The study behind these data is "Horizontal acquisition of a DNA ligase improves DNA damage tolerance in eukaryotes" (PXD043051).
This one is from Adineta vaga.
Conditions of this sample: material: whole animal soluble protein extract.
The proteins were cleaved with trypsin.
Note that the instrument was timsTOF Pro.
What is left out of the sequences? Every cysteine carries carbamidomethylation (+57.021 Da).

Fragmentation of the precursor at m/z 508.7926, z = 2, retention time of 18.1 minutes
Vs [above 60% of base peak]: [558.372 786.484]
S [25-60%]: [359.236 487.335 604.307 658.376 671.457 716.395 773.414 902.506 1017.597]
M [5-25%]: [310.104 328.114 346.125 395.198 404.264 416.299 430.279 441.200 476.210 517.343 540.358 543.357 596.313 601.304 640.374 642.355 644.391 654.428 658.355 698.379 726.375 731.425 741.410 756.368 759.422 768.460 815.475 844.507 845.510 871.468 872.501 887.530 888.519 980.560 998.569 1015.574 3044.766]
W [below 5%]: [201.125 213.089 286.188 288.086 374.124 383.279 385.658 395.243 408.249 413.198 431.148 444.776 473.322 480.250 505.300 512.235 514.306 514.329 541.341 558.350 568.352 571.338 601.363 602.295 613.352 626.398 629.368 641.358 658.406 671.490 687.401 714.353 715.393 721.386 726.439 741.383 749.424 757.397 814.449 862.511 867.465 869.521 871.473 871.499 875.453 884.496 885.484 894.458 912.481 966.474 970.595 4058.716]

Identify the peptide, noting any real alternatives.
ETDLAALRK (99%)

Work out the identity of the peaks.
{"y(3)": 416.299, "y(4)": 487.335, "y(5)": 558.372, "y(6)": 671.457, "y(7)": 786.484, "y(8)": 887.530, "b(3)": 346.125, "y(2)-NH3": 286.188, "y(5)-NH3": 541.341, "y(6)-NH3": 654.428, "y(8)-H2O": 869.521, "b(2)-H2O": 213.089, "b(3)-H2O": 328.114, "b(4)-H2O": 441.200, "b(5)-H2O": 512.235}

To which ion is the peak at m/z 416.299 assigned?
The peak at m/z 416.299 is the ion y(3), which here means the last 3 residues (LRK), charge 1+.

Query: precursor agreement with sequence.
The mass error is +4.4 ppm, as the calculated m/z is 508.7904.

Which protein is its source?
Dynamin-like GTPase OPA1, mitochondrial (OKA104_LOCUS19997, A0A815P7C4, Adineta steineri), residues 282 to 290; number of other genes with the same peptide: 4.